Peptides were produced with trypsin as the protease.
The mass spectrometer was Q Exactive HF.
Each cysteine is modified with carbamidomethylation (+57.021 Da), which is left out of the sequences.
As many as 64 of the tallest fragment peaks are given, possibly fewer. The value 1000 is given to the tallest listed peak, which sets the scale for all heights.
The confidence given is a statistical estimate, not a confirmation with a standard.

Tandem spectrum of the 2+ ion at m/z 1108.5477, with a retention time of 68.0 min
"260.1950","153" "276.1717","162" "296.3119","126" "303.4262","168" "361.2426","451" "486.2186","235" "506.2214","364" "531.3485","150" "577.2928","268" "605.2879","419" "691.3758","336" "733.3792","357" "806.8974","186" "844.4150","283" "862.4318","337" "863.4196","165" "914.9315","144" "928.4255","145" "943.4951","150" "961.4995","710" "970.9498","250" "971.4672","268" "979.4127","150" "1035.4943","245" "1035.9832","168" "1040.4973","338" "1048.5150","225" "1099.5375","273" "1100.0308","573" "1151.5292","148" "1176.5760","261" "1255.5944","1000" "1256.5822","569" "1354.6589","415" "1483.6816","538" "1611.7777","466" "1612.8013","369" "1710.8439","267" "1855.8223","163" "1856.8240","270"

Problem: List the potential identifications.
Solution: FKDDVKEVSQGYECGITIK
Match probability: 0.99

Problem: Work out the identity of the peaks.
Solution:
mz,ion
260.1950,y2+
361.2426,y3+
531.3485,y5+
691.3758,y6+
1040.4973,y9+
1255.5944,y11+
1354.6589,y12+
1483.6816,y13+
1611.7777,y14+
1710.8439,y15+
970.9498,y17++
276.1717,b2+
506.2214,b4+
605.2879,b5+
733.3792,b6+
862.4318,b7+
961.4995,b8+
1048.5150,b9+
1176.5760,b10+
1855.8223,b16+
928.4255,b16++
1035.4943,b18++
1151.5292,y10-NH3+
844.4150,b7-H2O+
943.4951,b8-H2O+
577.2928,a5+
1099.5375,precursor-H2O++
1100.0308,precursor-NH3++
1856.8240,b16+ M+1

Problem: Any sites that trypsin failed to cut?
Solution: The sequence shows 2: after K2 and K6.